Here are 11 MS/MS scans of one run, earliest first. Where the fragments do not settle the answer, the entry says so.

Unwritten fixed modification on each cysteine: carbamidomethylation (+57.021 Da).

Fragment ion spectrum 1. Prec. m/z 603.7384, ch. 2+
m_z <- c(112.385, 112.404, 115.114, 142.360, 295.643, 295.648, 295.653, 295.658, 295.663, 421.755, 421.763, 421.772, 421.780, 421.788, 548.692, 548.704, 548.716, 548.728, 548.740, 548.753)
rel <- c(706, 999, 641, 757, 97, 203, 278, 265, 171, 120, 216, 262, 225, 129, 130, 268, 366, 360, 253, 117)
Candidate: no reliable match

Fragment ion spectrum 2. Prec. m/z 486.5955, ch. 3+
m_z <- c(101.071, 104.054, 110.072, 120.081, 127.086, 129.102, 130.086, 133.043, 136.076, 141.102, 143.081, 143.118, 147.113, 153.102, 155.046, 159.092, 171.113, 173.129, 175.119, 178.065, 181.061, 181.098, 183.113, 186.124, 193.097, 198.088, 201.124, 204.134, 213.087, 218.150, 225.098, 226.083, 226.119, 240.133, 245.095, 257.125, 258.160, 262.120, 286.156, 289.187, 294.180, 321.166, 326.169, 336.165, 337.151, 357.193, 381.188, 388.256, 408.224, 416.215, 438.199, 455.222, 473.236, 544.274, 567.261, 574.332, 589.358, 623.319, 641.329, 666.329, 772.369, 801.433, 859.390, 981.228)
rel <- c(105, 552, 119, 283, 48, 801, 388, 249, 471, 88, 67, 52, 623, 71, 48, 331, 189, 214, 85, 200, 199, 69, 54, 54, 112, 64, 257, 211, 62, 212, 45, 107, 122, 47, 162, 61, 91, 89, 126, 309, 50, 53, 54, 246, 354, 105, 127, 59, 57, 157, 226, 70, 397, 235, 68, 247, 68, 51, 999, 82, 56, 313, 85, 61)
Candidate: unassigned

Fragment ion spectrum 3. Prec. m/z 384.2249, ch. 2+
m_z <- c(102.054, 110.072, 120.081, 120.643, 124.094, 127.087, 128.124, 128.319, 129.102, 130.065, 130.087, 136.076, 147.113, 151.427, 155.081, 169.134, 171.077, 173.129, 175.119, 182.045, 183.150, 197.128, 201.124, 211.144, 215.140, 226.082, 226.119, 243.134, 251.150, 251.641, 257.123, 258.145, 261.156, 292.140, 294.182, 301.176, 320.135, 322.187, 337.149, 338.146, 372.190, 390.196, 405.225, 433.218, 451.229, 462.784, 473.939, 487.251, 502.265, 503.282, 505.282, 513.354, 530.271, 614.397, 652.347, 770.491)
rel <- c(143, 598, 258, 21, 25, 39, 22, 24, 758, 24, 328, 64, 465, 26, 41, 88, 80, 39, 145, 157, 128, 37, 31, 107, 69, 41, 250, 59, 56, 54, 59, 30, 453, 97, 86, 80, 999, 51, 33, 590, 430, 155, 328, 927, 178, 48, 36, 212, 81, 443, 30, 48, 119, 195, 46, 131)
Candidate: no confident match

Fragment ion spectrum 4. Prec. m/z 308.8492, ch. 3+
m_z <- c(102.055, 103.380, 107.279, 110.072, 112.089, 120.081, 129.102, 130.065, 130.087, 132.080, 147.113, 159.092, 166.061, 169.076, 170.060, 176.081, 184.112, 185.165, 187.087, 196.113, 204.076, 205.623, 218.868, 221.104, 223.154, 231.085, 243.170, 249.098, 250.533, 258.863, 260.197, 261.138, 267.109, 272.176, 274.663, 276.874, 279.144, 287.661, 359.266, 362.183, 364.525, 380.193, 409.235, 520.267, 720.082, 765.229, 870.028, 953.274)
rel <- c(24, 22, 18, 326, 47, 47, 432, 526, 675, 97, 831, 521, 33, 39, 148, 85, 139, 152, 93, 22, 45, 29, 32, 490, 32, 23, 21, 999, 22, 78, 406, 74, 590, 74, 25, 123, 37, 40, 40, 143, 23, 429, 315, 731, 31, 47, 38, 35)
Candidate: EHIWVLK
Conf.: probable, 85%
Other candidates: nothing close
Formula: C45H69N11O10
Error: +3.1 ppm
Matched intensity: 59%
Source protein: Transcription elongation factor GreA (greA, S5ZYJ4)
Position in protein: 346-352
Residues whose order the peaks leave open: E1-H2
Peak identities:
m/z 249.098: b2-H2O+
m/z 147.113: y1+
m/z 130.087: y1-NH3+
m/z 267.109: b2+
m/z 159.092: imm(W)
m/z 129.102: y1-H2O+
m/z 380.193: b3+
m/z 260.197: y2+
m/z 110.072: imm(H)
m/z 362.183: b3-H2O+
m/z 359.266: y3+
m/z 102.055: a1+
m/z 243.170: y2-NH3+

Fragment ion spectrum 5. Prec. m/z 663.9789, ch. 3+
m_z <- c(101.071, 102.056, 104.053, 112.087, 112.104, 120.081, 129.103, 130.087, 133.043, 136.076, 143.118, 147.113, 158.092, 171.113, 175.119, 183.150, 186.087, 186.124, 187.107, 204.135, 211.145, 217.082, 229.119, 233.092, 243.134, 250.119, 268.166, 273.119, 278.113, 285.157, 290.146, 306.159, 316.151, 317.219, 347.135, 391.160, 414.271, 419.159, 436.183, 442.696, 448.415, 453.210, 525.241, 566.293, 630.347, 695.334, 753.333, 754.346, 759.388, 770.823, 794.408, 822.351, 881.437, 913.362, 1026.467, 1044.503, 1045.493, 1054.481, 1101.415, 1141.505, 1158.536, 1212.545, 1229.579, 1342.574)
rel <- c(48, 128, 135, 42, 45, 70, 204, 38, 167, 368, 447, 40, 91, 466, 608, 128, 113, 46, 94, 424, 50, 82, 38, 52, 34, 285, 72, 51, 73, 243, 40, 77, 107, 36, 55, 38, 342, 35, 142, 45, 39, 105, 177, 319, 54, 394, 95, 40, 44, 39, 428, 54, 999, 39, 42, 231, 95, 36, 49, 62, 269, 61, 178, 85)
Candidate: QEQRPMCMGLESEPIGK
Conf.: probable, 90%
Other candidates: nothing close
Formula: C81H136N24O28S3
Error: +1.5 ppm
Matched intensity: 23%
Source protein: Lipoprotein (TPE_0614, S5ZSP2)
Position in protein: 188-204
Residues whose order the peaks leave open: Q1-L10, S12-E13
Peak identities:
m/z 204.135: y2+
m/z 414.271: y4+
m/z 129.103: y1-H2O+
m/z 525.241: b4-NH3+
m/z 133.043: imm(C(cam))
m/z 104.053: imm(M)
m/z 102.056: imm(E)
m/z 753.333: b6-NH3+
m/z 187.107: y2-NH3+
m/z 1342.574: b11-H2O+
m/z 630.347: y6+
m/z 101.071: a1+
m/z 186.124: y2-H2O+
m/z 759.388: y7+
m/z 112.087: imm(R-NH3)
m/z 147.113: y1+
m/z 913.362: b7-NH3+
m/z 130.087: y1-NH3+
m/z 317.219: y3+
Probable co-eluting peptide: VANYSVEIYDR (2+), giving b2+ 171.113, y1+ 175.119, b3+ 285.157, y2+ 290.146, y3+ 453.210, y4+ 566.293, y5+ 695.334, y6+ 794.408, y7+ 881.437, y8+ 1044.503, y10+ 1229.579

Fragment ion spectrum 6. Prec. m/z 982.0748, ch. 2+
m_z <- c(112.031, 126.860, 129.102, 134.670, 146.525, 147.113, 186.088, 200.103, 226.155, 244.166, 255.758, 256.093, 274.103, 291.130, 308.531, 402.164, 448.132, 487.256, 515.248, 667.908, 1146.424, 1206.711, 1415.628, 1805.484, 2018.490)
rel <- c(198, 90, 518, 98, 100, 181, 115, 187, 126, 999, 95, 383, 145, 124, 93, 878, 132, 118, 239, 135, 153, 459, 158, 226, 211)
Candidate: not identified

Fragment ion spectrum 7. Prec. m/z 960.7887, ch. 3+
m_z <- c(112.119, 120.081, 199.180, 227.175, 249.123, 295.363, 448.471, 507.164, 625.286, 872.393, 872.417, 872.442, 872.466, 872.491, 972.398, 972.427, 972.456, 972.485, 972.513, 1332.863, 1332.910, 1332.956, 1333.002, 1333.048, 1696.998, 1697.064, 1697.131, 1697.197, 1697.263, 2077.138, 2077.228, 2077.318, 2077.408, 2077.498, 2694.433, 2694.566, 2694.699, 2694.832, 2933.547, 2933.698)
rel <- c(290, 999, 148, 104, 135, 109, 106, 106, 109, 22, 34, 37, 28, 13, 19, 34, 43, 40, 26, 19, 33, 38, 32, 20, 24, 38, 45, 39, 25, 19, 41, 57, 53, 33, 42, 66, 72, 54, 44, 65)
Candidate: ILFTGDIGAAVFEDDNETTFVEDFSK
Conf.: uncertain, 55%
Other candidates: nothing close
Peak identities:
m/z 120.081: imm(F)
m/z 199.180: a2+
m/z 249.123: int. FT
m/z 625.286: y5+
m/z 227.175: b2+
m/z 972.456: y8+

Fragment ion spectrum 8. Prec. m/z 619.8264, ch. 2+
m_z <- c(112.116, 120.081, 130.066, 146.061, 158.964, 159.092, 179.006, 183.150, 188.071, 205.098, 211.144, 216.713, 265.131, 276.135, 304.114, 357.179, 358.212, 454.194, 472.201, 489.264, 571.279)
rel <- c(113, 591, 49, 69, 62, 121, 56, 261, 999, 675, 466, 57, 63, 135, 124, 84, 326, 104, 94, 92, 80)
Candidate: no confident match

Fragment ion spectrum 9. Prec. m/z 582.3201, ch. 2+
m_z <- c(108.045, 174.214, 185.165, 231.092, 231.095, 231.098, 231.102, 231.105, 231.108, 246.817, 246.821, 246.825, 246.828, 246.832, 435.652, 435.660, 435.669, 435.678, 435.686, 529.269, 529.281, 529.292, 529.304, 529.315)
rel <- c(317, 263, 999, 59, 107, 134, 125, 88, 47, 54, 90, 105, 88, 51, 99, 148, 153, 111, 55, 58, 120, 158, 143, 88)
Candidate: unidentified

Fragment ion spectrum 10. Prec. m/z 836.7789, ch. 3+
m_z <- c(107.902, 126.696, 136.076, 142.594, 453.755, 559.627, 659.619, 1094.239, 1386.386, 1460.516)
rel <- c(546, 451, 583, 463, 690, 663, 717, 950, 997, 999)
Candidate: no peptide assigned

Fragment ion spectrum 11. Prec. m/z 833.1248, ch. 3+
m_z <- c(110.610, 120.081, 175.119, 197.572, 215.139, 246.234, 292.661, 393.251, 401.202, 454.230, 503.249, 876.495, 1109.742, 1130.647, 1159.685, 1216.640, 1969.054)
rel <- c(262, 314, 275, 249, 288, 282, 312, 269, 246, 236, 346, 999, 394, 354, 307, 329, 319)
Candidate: ELTGILPQLDEEGLLFLIEQAR
Conf.: uncertain, 60%
Other candidates: nothing close
Peak identities:
m/z 876.495: y7+
m/z 120.081: imm(F)
m/z 1159.685: y10+
m/z 215.139: a2+
m/z 175.119: y1+
m/z 401.202: b4+
m/z 454.230: int. PQLD

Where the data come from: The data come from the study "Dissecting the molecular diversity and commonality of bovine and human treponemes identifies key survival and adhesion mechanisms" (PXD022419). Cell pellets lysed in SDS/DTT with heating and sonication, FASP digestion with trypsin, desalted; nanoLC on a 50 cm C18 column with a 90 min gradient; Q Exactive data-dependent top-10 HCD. The sample: organism: Treponema pedis; material: cell pellet. Digest: trypsin. Spectra from Q Exactive.